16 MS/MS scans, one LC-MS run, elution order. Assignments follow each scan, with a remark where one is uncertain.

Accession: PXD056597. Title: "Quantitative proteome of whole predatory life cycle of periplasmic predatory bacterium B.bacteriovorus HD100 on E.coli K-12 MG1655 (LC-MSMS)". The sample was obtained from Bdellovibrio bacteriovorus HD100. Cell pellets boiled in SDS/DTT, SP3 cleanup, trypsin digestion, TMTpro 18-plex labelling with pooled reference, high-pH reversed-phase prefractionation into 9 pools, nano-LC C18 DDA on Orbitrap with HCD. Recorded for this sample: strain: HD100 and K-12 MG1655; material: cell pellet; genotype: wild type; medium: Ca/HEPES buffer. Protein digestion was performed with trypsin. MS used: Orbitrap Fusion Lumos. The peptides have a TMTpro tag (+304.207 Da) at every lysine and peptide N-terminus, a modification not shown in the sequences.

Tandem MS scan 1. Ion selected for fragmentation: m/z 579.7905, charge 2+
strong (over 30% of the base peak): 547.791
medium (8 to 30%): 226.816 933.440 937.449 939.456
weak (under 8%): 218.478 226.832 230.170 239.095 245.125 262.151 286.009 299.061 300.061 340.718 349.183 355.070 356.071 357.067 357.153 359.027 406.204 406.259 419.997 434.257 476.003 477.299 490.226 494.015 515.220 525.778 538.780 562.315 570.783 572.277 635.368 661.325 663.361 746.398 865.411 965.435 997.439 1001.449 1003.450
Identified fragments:
ion	m/z
y2+ +SR	262.151
y3+ +S	349.183
b1+ +E	434.257
b2+ +Q	562.315
b3+ +T	663.361
y2-NH3+	245.125
y6-CH4SO+	661.325
b4-CH4SO+	746.398
a1+	406.259
a3+	635.368
parent-CH4SO++	547.791
parent-H2O++	570.783
Putative peptide: EQTM[Oxidation]SSR (high, 90%)
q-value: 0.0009
Measured neutral mass: 1157.566 Da
Order not shown by the fragments: S6-R7

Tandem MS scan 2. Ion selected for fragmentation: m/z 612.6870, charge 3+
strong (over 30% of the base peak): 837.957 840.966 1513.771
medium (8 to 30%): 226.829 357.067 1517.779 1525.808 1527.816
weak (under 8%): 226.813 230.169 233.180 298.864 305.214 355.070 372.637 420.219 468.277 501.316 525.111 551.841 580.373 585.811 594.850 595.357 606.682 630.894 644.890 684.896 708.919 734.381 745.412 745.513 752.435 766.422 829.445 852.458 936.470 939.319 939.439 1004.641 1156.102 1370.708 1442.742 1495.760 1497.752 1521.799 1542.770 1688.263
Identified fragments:
ion	m/z
y4+	420.219
y7+ +SVQ	734.381
y9+ +TT	936.470
y10++ +K	684.896
b1+ +Y	468.277
b3++ +KT	501.316
b4++ +T	551.841
b5++ +S	595.357
b6++ +V	644.890
b7++ +Q	708.919
b8++ +S	752.435
parent-H2O+++	606.682
tag ion	305.214
Putative peptide: YKTTSVQSASR (high, 90%)
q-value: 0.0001
Measured neutral mass: 1835.039 Da
Order not shown by the fragments: A9-R11

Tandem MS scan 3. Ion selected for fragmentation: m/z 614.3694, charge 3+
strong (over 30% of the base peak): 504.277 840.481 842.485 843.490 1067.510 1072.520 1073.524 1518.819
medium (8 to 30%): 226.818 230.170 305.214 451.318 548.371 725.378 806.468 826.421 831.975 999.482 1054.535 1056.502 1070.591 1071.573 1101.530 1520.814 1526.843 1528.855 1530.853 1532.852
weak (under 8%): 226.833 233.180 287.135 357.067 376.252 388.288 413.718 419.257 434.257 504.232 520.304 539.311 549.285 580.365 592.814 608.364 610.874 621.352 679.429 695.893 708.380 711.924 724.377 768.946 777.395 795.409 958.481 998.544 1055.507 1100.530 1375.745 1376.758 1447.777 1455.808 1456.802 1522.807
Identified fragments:
ion	m/z
y1+ +K	451.318
y5++	610.874
y7++ +TT	711.924
b1+ +N	419.257
b2+ +T	520.304
b3+ +T	621.352
b4+ +S	708.380
b5+ +S	795.409
b6+ +Y	958.481
b7++ +K	695.893
b5-H2O+	777.395
parent-H2O+++	608.364
tag ion	305.214
Putative peptide: NTTSSYKK (high, 90%)
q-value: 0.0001
Measured neutral mass: 1840.086 Da
Order not shown by the fragments: none
Likely also present: AYADTVER (2+, m/z 614.83): y4+ 504.277, b2+ 539.311, b4+ 725.378, b5+ 826.421, b7+ 1054.535

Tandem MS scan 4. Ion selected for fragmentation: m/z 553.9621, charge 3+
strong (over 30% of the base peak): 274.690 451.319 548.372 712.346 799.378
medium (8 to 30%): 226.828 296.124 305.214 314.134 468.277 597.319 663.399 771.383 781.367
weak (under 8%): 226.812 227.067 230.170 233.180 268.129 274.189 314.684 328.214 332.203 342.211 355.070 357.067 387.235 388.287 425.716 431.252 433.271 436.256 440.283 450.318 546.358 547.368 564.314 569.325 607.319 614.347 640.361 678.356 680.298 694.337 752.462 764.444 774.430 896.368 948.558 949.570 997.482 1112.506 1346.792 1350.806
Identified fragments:
ion	m/z
y1+ +K	451.319
y2+ +P	548.372
y2++	274.690
y3+ +D	663.399
y3++	332.203
y4+ +T	764.444
y5++ +P	431.252
b1+ +Y	468.277
b2+ +E	597.319
b3+ +D	712.346
b4+ +S	799.378
b6+ +PT	997.482
b7+ +D	1112.506
b3-H2O+	694.337
b4-H2O+	781.367
a1+	440.283
a2+	569.325
a4+	771.383
internal PTD-H2O	296.124
internal PTD	314.134
tag ion	305.214
Putative peptide: YEDSPTDPK (very high, 99%)
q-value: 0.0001
Measured neutral mass: 1658.864 Da
Order not shown by the fragments: none

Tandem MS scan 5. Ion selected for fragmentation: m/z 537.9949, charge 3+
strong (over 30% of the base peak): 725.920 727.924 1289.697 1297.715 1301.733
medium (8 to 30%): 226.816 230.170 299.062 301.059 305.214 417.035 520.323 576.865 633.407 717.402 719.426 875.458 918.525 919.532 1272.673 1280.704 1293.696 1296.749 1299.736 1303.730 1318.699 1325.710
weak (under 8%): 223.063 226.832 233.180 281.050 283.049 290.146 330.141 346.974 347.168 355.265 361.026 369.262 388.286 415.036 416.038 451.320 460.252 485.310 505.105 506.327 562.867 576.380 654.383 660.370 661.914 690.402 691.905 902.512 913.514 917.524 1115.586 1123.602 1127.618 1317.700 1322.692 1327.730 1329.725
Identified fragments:
ion	m/z
y2+ +DR	290.146
y3+ +G	347.168
y4+ +L	460.252
y6+ +SL	660.370
y9+ +TGG	875.458
b1++ +K	369.262
b5++	520.323
b6++ +L	576.865
b7++ +L	633.407
b8++ +G	661.914
b9++ +D	719.426
y3-NH3+	330.141
tag ion	305.214
Putative peptide: KTGGSLLGDR (high, 90%)
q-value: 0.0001
Measured neutral mass: 1610.963 Da
Order not shown by the fragments: T2-G4

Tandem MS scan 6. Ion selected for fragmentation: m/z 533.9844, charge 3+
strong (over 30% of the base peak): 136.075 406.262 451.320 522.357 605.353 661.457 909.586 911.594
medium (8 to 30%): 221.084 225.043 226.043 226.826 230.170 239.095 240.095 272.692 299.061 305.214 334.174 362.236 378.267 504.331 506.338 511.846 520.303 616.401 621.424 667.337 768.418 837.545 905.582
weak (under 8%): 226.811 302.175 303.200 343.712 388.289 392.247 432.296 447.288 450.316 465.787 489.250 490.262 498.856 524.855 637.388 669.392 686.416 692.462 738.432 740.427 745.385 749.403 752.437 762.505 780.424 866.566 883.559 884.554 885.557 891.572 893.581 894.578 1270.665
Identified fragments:
ion	m/z
y1+ +K	451.320
y2+ +A	522.357
y3+ +V	621.424
y4+ +A	692.462
b1+ +S	392.247
b2+ +Q	520.303
b3+ +M[Oxidation]	667.337
b4+ +L	780.424
tag ion	305.214
Putative peptide: SQM[Oxidation]LQAVAK (very high, 99%)
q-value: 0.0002
Measured neutral mass: 1598.931 Da
Order not shown by the fragments: none

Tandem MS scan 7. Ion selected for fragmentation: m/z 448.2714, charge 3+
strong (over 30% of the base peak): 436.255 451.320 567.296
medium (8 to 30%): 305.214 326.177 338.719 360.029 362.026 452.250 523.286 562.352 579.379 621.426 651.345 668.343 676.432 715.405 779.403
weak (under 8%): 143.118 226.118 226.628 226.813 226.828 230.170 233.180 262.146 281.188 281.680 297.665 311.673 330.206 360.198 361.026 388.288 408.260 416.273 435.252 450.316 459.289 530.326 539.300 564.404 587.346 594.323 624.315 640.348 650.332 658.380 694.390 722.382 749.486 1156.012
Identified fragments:
ion	m/z
y1+ +K	451.320
y2+ +I	564.404
y3+ +G	621.426
y5+ +GA	749.486
b1+ +M[Oxidation]	452.250
b2+ +A	523.286
b3+ +A	594.323
b4+ +G	651.345
b5+ +A	722.382
b6+ +G	779.403
b2-CH4SO+	459.289
b3-CH4SO+	530.326
b4-CH4SO+	587.346
b5-CH4SO+	658.380
b6-CH4SO+	715.405
a5+	694.390
tag ion	305.214
Putative peptide: M[Oxidation]AAGAGIK (very high, 99%)
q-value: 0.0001
Measured neutral mass: 1341.792 Da
Order not shown by the fragments: none

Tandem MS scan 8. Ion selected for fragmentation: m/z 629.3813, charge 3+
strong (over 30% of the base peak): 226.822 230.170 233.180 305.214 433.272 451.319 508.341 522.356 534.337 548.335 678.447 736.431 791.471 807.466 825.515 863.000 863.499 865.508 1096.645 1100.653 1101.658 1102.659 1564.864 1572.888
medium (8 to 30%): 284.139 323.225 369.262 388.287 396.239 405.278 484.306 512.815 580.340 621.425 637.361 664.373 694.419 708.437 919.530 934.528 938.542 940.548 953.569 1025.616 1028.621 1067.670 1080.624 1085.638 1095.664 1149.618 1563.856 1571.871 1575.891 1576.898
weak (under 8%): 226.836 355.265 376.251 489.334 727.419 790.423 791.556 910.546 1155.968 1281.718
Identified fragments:
ion	m/z
y1+ +K	451.319
y2+ +G	508.341
y3+ +W	694.419
y4+ +P	791.471
y4++	396.239
y6+ +GA	919.530
y8+ +TE	1149.618
b1++ +K	369.262
b3++ +TE	484.306
b4++ +G	512.815
b5+ +A	1095.664
b5++	548.335
a5+	1067.670
tag ion	305.214
Putative peptide: KTEGAPWGK (very high, 99%)
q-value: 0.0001
Measured neutral mass: 1885.122 Da
Order not shown by the fragments: T2-E3

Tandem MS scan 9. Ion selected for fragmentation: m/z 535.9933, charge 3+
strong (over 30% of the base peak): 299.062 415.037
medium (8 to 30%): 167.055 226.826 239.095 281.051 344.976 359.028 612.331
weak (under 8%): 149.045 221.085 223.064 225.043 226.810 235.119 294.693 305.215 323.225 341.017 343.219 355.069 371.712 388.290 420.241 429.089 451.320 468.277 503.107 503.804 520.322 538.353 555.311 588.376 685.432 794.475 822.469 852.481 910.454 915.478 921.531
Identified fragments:
ion	m/z
y1+ +K	451.320
y2+ +H	588.376
y2++	294.693
y3+ +P	685.432
y3++	343.219
b1+ +Y	468.277
b2+ +S	555.311
b3+ +G	612.331
b5+ +PI	822.469
b6+ +V	921.531
a5+	794.475
tag ion	305.215
Putative peptide: YSGPIVPHK (high, 90%)
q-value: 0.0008
Measured neutral mass: 1604.958 Da
Order not shown by the fragments: P4-I5

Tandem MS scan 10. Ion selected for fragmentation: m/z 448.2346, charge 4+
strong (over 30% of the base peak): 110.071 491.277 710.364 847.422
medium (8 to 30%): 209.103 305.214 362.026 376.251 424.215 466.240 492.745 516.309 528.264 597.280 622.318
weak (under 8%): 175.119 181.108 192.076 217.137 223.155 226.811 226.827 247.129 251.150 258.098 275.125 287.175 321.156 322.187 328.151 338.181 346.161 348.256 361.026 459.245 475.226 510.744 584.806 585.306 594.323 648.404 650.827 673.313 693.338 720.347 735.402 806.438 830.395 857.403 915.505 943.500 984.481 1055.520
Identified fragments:
ion	m/z
y1+ +R	175.119
y2+ +Y	338.181
y3+ +Q	466.240
y4+ +M	597.280
y5+ +L	710.364
y6+ +H	847.422
y6++	424.215
y7+ +H	984.481
y7++	492.745
y8+ +A	1055.520
y8++	528.264
y9++ +L	584.806
b1+ +A	376.251
b2+ +D	491.277
b3+ +M	622.318
b4+ +L	735.402
b5+ +A	806.438
b6+ +H	943.500
y2-NH3+	321.156
y5-NH3+	693.338
y6-NH3+	830.395
a1+	348.256
a3+	594.323
a6+	915.505
internal AH-CO	181.108
internal AH	209.103
internal HL-CO	223.155
internal HH-CO	247.129
internal HL	251.150
internal HH	275.125
internal LAH	322.187
internal AHH	346.161
internal LAHH	459.245
immonium H	110.071
tag ion	305.214
y9++ 13C	585.306
Putative peptide: ADMLAHHLMQYR (very high, 99%)
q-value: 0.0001
Measured neutral mass: 1788.909 Da
Order not shown by the fragments: none

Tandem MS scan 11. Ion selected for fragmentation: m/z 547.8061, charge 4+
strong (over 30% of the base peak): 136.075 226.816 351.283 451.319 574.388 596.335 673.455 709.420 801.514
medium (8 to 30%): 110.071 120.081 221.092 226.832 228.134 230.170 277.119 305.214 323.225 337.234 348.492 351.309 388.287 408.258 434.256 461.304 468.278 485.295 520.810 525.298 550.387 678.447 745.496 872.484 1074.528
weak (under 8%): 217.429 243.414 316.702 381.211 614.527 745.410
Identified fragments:
ion	m/z
y1+ +K	451.319
y2+ +V	550.387
y3+ +Q	678.447
y4++ +H	408.258
y6++ +PG	485.295
y7++ +A	520.810
b1+ +Y	468.278
b2+ +G	525.298
b3+ +A	596.335
b4+ +L	709.420
b5+ +Y	872.484
internal QV	228.134
internal FE	277.119
immonium H	110.071
immonium F	120.081
immonium Y	136.075
tag ion	305.214
Putative peptide: YGALYFEAPGHQVK (very high, 99%)
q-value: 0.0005
Measured neutral mass: 2187.195 Da
Order not shown by the fragments: F6-E7, P9-G10

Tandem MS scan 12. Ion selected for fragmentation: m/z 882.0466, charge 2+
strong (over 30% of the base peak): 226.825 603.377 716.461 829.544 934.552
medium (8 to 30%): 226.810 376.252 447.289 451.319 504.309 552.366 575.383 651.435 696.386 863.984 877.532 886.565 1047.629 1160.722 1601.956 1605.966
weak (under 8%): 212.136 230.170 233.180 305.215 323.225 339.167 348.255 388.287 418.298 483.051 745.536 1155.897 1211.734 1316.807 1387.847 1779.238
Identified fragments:
ion	m/z
y1+ +K	451.319
y2+ +T	552.366
y3+ +V	651.435
y5+ +PE	877.532
y6+ +G	934.552
y7+ +L	1047.629
y8+ +L	1160.722
y10+ +GV	1316.807
y11+ +A	1387.847
b1+ +A	376.252
b2+ +A	447.289
b3+ +G	504.309
b4+ +V	603.377
b5+ +L	716.461
b6+ +L	829.544
b7+ +G	886.565
b10+ +PEV	1211.734
a1+	348.255
a4+	575.383
tag ion	305.215
Putative peptide: AAGVLLGPEVTK (very high, 99%)
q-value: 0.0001
Measured neutral mass: 1762.079 Da
Order not shown by the fragments: P8-E9

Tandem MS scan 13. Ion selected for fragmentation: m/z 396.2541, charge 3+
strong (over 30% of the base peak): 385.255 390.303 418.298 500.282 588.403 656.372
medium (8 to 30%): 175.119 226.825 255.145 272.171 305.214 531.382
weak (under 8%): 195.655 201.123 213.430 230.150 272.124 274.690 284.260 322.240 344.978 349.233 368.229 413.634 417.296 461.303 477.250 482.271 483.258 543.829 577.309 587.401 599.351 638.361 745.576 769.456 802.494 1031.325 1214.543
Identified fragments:
ion	m/z
y1+ +R	175.119
y2+ +P	272.171
y3+ +L	385.255
y4+ +D	500.282
y5+ +V	599.351
y6+ +G	656.372
y7+ +L	769.456
b1+ +I	418.298
b2+ +L	531.382
b3+ +G	588.403
b5+ +VD	802.494
y2-NH3+	255.145
y3-NH3+	368.229
y4-H2O+	482.271
y4-NH3+	483.258
y6-H2O+	638.361
a1+	390.303
internal GVD	272.124
tag ion	305.214
Putative peptide: ILGVDLPR (low, 50%) or LLGVDLPR (low, 50%)
Measured neutral mass: 1185.740 Da

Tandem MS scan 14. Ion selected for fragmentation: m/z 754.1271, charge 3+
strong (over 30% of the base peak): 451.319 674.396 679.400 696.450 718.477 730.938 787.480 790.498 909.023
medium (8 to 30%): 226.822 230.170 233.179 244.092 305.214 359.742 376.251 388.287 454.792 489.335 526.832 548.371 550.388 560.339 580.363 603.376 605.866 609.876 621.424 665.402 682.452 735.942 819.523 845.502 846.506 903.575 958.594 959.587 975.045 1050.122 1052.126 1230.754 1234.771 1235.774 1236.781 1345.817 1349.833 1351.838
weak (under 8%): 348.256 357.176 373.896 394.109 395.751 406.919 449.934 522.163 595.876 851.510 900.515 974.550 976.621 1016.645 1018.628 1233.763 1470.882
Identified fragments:
ion	m/z
y1+ +K	451.319
y2+ +E	580.363
y4+ +PL	790.498
y4++	395.751
y5+ +I	903.575
b4++	526.832
b6++ +GT	605.866
b7++ +F	679.400
b8+ +I	1470.882
b8++	735.942
tag ion	305.214
Putative peptide: SKLDGTFIPLEK (very high, 99%)
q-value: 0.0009
Measured neutral mass: 2259.359 Da
Order not shown by the fragments: S1-D4, G5-T6, P9-L10

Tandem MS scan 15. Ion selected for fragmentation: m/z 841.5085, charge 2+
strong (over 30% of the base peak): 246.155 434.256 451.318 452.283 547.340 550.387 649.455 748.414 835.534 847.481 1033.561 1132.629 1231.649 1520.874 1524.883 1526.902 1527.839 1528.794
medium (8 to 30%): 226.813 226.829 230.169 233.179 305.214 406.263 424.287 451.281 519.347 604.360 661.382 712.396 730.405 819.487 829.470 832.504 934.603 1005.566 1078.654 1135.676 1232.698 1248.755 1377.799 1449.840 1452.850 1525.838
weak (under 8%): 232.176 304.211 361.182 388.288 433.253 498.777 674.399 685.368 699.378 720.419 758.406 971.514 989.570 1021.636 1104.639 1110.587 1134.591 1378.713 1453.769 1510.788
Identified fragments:
ion	m/z
y1+ +K	451.318
y2+ +V	550.387
y3+ +V	649.455
y4+ +W	835.534
y5+ +V	934.603
y6+ +S	1021.636
y7+ +G	1078.654
y8+ +G	1135.676
y9+ +I	1248.755
b1+ +E	434.256
b2+ +I	547.340
b3+ +G	604.360
b4+ +G	661.382
b5+ +S	748.414
b6+ +V	847.481
b7+ +W	1033.561
b8+ +V	1132.629
b5-H2O+	730.405
b6-H2O+	829.470
a1+	406.263
a2+	519.347
a5+	720.419
a6+	819.487
a7+	1005.566
a8+	1104.639
parent-H2O++	832.504
tag ion	305.214
Putative peptide: EIGGSVWVVK (very high, 99%)
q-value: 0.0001
Measured neutral mass: 1681.002 Da
Order not shown by the fragments: none
Likely also present: FPYVNANVIDAR (2+, m/z 841.96): y2+ 246.155, y3+ 361.182, b3+ 712.396, b7+ 1110.587, y10+ 1134.591

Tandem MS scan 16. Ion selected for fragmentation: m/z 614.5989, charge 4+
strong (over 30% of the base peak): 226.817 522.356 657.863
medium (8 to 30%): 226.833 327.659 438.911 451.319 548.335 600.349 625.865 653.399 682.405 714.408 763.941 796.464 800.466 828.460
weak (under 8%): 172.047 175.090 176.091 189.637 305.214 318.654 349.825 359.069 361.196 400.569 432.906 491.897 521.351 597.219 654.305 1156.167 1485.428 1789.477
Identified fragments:
ion	m/z
y1+ +K	451.319
y2+ +A	522.356
y3+ +M	653.399
y4+ +F	800.466
b3+ +M[Oxidation]DS	654.305
b5++ +LK	600.349
b6++ +D	657.863
b7++ +L	714.408
b8++ +V	763.941
b9++ +E	828.460
internal KD	548.335
tag ion	305.214
Putative peptide: M[Oxidation]DSLKDLVEFMAK (very high, 99%)
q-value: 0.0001
Measured neutral mass: 2454.366 Da
Order not shown by the fragments: M1-S3, L4-K5